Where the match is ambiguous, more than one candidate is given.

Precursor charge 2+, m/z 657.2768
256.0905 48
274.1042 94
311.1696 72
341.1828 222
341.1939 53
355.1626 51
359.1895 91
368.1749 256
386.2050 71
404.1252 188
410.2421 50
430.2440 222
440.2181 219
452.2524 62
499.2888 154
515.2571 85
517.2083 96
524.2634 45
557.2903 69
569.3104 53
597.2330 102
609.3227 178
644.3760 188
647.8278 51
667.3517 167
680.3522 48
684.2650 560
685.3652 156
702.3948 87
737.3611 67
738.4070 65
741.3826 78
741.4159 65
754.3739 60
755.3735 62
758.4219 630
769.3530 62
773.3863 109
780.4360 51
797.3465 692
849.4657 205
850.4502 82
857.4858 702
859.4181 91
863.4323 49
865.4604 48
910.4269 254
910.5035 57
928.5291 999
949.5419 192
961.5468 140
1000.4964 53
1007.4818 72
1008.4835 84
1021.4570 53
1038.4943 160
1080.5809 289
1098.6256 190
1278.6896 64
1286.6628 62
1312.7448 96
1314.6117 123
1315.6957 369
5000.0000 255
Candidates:
* DC(+57.02)QILSMMC(+57.02)R, very strong
Elemental formula: C50H88N16O17S4
Share of listed intensity explained: 20%
Bonds covered: 5 of 9
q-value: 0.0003
Neutral mass: 1312.539 Da
Annotated peaks: b3 404.1252, b4 517.2083, y4 597.2330, y5 684.2650, y6 797.3465, y7 910.4269, y8-NH3 1021.4570, y8 1038.4943
Probable co-eluting peptide: ESGIAVNTLWPK/2 at m/z 657.86, with b3 274.1042, y3 430.2440, y5 644.3760, y6 758.4219, y7 857.4858, y8 928.5291

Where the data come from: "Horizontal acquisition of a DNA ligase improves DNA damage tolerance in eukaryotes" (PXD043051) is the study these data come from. Organism(s): Adineta vaga. Sample details: material: whole animal soluble protein extract. Digestion of the proteins employed trypsin. The data come from timsTOF Pro.